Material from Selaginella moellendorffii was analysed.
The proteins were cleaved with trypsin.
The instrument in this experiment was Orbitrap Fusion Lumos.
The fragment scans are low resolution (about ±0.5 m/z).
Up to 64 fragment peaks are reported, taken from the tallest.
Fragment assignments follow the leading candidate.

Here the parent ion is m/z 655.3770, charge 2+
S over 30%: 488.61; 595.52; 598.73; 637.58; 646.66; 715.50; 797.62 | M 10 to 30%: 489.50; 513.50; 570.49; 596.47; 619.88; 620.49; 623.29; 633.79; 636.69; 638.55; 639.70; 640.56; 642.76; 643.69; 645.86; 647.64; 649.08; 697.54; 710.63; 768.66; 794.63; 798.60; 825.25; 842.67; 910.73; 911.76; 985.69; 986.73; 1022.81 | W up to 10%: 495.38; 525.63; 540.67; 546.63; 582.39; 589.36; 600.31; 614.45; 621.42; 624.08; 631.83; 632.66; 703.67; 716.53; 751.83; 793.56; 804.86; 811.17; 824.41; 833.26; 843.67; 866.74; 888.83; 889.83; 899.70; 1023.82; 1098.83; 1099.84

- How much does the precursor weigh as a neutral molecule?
  1308.739 Da, found by subtracting 1.00728 from the m/z and multiplying the difference by 2.

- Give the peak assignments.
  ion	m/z
b5-H2O	495.38
b5	513.50
y10 2+	570.49
b6-H2O	582.39
y5	595.52
y5 iso1	596.47
prec-H2O 2+	646.66
b7-H2O	697.54
y6	710.63
b7	715.50
b7 iso1	716.53
b8-H2O	794.63
y7	797.62
y7 iso1	798.60
y8	910.73
y8 iso1	911.76

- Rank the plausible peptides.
  VATQLSDPPLLR 99%

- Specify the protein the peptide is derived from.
  SEC7 domain-containing protein (SELMODRAFT_268744, D8SJM0), residues 1617 to 1628 (shared; other genes: 1).

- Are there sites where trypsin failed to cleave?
  Missed sites: 0.

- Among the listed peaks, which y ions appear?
  y5, y6, y7, y8 and y10.

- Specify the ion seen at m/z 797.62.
  That peak, m/z 797.62, is y7: the last 7 residues (SDPPLLR), charge 1+.